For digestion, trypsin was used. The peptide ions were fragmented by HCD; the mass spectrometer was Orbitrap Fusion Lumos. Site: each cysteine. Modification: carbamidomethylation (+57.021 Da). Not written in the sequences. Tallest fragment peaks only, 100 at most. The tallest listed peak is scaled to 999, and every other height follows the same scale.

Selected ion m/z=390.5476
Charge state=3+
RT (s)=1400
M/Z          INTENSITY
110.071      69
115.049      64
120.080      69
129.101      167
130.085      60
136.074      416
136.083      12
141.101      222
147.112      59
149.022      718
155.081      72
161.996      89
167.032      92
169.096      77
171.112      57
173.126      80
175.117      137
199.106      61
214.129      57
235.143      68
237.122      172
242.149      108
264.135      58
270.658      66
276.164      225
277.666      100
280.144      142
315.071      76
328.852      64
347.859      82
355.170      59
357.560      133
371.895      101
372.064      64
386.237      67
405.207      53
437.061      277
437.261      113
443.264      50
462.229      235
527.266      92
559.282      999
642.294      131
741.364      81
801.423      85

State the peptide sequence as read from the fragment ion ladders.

Precursor m/z 390.5476, charge 3+, neutral mass 1168.621 Da.

For the y series, read from the C-terminus and start from water plus a proton (19.018):
y1 175.117: +156.099 = R
y2 276.164: +101.047 = T
y3 405.207: +129.043 = E
y4 462.229: +57.022 = G
y5 559.282: +97.053 = P
y(n) 801.423: +242.141 = perhaps E + L/I, or K + N (order unknown)
Step from the last y ion to MH+: 368.21 = an unresolved gap

These singly charged ions give only part of the sequence: (368.21 Da)(242.141 Da)PGETR.

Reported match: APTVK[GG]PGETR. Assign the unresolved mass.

The gap of 368.21 is APTV, calculated 368.206.
The gap of 242.141 is K[GG], calculated 242.138.
Its calculated mass is 1168.620 Da, and the precursor gives 1168.621.

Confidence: 0.99
Explained peaks: 175.12 -> y1+, 276.16 -> y2+, 405.21 -> y3+, 462.23 -> y4+, 559.28 -> y5+, 280.14 -> y5++, 801.42 -> y6+, 169.10 -> b2+, 141.10 -> a2+, 242.15 -> a3+